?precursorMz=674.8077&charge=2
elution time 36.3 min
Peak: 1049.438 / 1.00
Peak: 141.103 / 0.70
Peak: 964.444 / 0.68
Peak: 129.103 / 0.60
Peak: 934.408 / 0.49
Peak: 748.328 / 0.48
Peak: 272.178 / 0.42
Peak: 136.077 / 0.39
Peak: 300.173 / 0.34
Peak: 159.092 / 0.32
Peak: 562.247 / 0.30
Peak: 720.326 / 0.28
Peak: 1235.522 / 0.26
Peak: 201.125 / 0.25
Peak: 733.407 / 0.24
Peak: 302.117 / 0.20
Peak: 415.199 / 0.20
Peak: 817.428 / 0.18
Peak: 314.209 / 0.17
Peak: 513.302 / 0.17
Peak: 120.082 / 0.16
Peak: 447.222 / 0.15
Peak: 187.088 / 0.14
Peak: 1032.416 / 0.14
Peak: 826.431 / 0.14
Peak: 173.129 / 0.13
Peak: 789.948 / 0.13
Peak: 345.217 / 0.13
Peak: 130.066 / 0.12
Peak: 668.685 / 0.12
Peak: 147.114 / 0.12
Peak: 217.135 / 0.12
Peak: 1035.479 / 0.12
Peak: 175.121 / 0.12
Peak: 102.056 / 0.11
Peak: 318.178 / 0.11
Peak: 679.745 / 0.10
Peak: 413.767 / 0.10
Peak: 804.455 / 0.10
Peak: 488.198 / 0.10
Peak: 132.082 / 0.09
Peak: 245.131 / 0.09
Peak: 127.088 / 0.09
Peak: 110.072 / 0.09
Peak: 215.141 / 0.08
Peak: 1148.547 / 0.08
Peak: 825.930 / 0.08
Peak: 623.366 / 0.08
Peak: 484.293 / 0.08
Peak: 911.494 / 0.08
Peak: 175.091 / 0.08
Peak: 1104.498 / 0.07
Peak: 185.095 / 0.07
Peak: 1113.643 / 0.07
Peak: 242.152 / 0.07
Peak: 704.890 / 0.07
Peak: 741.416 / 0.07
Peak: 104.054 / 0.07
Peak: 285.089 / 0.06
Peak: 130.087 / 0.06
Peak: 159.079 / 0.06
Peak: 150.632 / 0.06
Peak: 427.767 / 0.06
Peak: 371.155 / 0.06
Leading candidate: IWDWWDENGK (confidence 0.99)
Modifications: none | Elemental formula: C64H81N15O18 | Precursor error: +9.2 ppm | Intensity explained: 44% | Cleavages seen: 8 of 9 | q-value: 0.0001 | Protein's organism: Acididesulfobacillus acetoxydans
Peak identities: 102.056 (imm E), 129.103 (y1-H2O), 130.087 (y1-NH3), 147.114 (y1), 159.092 (imm W), 272.178 (a2), 300.173 (b2), 318.178 (y3), 415.199 (b3), 447.222 (y4), 488.198 (int WDW), 562.247 (y5), 748.328 (y6), 934.408 (y7), 1032.416 (y8-NH3), 1049.438 (y8), 1235.522 (y9)

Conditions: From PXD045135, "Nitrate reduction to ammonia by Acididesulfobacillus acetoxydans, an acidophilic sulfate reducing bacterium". The sample analysed here came from Acididesulfobacillus acetoxydans. Conditions of this sample: strain: DSM 29876; material: cells; medium: anoxic basal medium with glycerol and yeast extract; time: mid-exponential phase; treatment: sulfate as electron acceptor (20 mM sulfate). Proteins were digested with trypsin. Instrument used: Orbitrap Exploris 480. Fragmentation used: HCD.